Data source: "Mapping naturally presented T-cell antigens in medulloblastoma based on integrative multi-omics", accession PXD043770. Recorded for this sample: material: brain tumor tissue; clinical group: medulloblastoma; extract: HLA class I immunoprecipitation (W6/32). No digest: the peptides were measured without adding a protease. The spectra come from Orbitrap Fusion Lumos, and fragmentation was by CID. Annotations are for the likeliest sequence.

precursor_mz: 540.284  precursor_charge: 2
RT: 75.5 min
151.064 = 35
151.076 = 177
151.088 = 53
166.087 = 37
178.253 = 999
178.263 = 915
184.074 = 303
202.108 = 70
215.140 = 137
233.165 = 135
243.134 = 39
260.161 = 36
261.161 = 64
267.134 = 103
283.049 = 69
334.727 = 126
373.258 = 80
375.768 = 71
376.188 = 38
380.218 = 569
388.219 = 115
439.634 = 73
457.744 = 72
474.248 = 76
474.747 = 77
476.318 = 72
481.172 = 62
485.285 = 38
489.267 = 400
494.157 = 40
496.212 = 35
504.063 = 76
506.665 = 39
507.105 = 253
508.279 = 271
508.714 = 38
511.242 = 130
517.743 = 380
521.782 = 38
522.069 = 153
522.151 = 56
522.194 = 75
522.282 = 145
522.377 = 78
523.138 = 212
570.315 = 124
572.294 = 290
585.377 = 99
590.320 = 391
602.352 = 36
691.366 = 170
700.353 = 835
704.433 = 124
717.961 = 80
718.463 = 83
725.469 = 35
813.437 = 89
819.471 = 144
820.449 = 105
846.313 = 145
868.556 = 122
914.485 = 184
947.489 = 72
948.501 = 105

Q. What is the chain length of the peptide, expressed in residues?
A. The peptide has 9 residues.

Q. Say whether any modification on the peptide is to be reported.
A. The answer is no.

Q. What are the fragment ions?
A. {"166.087": "y1", "267.134": "y2", "380.218": "y3", "508.279": "y4", "572.294": "b5", "700.353": "b6", "813.437": "b7", "914.485": "b8"}

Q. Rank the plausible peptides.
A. {"VETELQLTF": "confident"}
Likely also present: FLSELTQQL, charge 2, m/z 539.79; its peaks: y2 260.161, b2 261.161, y3 388.219, y4 489.267, b5 590.320, y5 602.352, b6 691.366, b8 947.489